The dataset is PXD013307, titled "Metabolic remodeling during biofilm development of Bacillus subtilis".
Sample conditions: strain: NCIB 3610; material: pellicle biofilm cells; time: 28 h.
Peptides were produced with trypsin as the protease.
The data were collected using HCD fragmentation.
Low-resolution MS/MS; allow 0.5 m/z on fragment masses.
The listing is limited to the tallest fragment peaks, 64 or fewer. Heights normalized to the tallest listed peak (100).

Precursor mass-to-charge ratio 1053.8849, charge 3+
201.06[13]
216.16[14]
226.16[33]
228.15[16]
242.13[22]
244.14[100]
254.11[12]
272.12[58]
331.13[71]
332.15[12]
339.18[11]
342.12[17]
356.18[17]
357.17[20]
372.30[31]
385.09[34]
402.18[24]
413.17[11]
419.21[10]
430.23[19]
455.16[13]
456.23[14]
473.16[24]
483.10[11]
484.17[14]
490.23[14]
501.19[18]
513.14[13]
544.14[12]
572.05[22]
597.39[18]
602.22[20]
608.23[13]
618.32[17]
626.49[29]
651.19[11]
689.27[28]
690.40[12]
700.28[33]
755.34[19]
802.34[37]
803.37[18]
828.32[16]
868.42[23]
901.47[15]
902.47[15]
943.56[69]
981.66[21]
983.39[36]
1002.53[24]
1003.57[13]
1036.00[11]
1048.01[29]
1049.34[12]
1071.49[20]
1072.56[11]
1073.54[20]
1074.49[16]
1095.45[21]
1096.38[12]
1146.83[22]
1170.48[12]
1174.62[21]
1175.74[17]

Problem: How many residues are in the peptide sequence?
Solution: Residues: 27.

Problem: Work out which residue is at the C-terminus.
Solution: Lysine (K).

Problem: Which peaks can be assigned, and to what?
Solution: b2 201.06, y2-H2O 226.16, y2 244.14, b3-H2O 254.11, b3 272.12, y3 372.30, b4 385.09, b5 513.14, y5 602.22, b6 626.49, b7 755.34, y20³⁺ 802.34, b8 868.42, y8 943.56, b9 981.66, precursor-H2O³⁺ 1048.01, y9 1071.49, y9 13C 1072.56, y19²⁺ 1146.83, y10 1170.48

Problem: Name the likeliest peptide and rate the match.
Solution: EAALKLELLTEEQFNEMVKPEDMVKPK
Estimated probability: 99%

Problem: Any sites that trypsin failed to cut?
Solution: Yes, 1: after K5.